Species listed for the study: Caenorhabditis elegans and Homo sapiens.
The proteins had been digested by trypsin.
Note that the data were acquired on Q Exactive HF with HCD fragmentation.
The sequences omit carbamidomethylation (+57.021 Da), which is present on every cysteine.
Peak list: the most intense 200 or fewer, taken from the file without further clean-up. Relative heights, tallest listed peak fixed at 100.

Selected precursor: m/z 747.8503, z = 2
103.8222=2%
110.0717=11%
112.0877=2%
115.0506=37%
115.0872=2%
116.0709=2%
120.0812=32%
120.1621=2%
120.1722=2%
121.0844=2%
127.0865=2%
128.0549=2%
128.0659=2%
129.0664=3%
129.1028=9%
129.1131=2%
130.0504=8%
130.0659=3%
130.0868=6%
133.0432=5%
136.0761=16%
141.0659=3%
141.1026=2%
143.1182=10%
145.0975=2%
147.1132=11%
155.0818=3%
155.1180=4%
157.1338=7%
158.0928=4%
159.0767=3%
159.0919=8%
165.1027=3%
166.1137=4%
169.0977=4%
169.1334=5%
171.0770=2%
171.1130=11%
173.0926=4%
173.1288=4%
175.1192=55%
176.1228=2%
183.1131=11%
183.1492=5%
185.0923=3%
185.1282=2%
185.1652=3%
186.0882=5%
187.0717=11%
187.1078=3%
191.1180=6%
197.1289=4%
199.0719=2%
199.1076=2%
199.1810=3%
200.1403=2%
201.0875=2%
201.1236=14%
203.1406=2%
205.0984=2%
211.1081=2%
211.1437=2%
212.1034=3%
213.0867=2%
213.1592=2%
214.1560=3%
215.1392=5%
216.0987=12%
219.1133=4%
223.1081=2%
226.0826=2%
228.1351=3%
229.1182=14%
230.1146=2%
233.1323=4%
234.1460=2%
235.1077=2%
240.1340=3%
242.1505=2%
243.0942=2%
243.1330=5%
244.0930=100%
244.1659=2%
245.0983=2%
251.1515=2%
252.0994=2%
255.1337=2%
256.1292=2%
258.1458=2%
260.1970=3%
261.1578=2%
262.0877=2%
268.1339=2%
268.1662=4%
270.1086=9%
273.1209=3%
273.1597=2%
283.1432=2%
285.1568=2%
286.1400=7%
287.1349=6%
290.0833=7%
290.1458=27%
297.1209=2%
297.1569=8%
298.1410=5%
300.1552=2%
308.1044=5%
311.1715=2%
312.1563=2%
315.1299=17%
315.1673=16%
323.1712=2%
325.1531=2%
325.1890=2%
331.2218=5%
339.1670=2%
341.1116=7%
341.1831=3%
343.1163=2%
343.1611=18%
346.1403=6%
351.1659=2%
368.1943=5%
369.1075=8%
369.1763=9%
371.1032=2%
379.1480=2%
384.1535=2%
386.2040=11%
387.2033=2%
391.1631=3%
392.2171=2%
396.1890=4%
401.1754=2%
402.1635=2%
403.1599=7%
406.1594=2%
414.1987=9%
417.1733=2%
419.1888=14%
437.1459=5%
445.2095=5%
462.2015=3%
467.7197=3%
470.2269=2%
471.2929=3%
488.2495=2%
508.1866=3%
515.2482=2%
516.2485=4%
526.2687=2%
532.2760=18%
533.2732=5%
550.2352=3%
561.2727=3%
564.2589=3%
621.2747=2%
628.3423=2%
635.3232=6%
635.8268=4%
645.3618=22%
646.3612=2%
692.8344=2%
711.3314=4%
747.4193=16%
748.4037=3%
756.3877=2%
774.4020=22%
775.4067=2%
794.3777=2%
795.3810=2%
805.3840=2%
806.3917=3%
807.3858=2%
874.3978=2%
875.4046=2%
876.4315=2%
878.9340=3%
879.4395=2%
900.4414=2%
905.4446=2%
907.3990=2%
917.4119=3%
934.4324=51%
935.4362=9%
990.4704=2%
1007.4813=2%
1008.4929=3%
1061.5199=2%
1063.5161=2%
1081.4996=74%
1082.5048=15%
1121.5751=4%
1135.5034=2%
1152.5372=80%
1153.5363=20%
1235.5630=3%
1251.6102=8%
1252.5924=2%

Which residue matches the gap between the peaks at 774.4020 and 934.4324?
It works out to 160.0304, which fits cysteine (C) with carbamidomethylation (residue mass 160.0306).

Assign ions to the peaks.
175.12 is y1+ +R | 290.15 is y2+ +D | 419.19 is y3+ +E | 532.28 is y4+ +L | 645.36 is y5+ +L | 774.40 is y6+ +E | 934.43 is y7+ +C | 467.72 is y7++ | 1081.50 is y8+ +F | 1152.54 is y9+ +A | 1251.61 is y10+ +V | 115.05 is b2+ +GG | 244.09 is b3+ +E | 343.16 is b4+ +V | 414.20 is b5+ +A | 561.27 is b6+ +F | 158.09 is y1-NH3+ | 273.12 is y2-NH3+ | 401.18 is y3-H2O+ | 402.16 is y3-NH3+ | 515.25 is y4-NH3+ | 756.39 is y6-H2O+ | 917.41 is y7-NH3+ | 1135.50 is y9-NH3+ | 226.08 is b3-H2O+ | 325.15 is b4-H2O+ | 396.19 is b5-H2O+ | 216.10 is a3+ | 315.17 is a4+ | 386.20 is a5+ | 533.27 is a6+ | 143.12 is internal-VA-CO | 159.08 is internal-GE-CO | 171.11 is internal-VA | 187.07 is internal-GE | 191.12 is internal-AF-CO | 201.12 is internal-EV-CO | 211.11 is internal-EV-H2O | 215.14 is internal-EL-CO | 219.11 is internal-AF | 229.12 is internal-EV | 243.13 is internal-EL | 262.09 is internal-CE-CO | 286.14 is internal-GEV | 290.08 is internal-CE | 300.16 is internal-EVA | 308.10 is internal-FC | 508.19 is internal-AFCE | 516.25 is internal-CELL | 550.24 is internal-FCEL | 112.09 is imm R-NH3 | 120.08 is imm F | 129.11 is imm R | 133.04 is imm C(cam) | 121.08 is imm F 13C | 176.12 is y1+ 13C | 245.10 is b3+ 13C | 387.20 is a5+ 13C | 646.36 is y5+ 13C | 775.41 is y6+ 13C | 935.44 is y7+ 13C | 1082.50 is y8+ 13C | 1153.54 is y9+ 13C

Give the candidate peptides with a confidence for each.
GGEVAFCELLEDR (very strong)